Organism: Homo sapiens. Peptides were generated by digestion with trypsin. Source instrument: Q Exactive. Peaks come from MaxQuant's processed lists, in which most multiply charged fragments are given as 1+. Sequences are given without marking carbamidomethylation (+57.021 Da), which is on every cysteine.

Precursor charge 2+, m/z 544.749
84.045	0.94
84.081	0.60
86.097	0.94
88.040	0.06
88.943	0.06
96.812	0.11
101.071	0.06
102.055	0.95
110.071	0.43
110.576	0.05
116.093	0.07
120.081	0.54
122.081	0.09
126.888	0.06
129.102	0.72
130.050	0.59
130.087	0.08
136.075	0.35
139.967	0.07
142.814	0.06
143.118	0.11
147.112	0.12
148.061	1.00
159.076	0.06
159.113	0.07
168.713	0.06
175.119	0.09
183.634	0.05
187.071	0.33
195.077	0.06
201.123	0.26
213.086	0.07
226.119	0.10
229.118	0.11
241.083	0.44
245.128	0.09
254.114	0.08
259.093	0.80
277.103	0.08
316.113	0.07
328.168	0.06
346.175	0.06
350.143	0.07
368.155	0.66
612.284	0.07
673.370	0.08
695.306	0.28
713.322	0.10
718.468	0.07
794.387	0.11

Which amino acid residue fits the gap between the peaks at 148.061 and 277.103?
A residue mass of 129.043, that of glutamate (E), matches the observed gap of 129.042.

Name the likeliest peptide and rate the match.
* TEHPFTVEE [high, 99%]

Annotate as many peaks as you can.
y1 148.061; y2 277.103; b3 368.155; b5 612.284; b6 713.322; y1-H2O 130.050; y2-H2O 259.093; b2-H2O 213.086; b3-H2O 350.143; b6-H2O 695.306; b7-H2O 794.387; PFT internal 346.175; imm. E-H2O 84.045; imm. E 102.055; imm. H 110.071; imm. F 120.081

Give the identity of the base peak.
The m/z 148.061 peak is y1, meaning the last residue (E), charge 1+.

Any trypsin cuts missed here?
None were missed.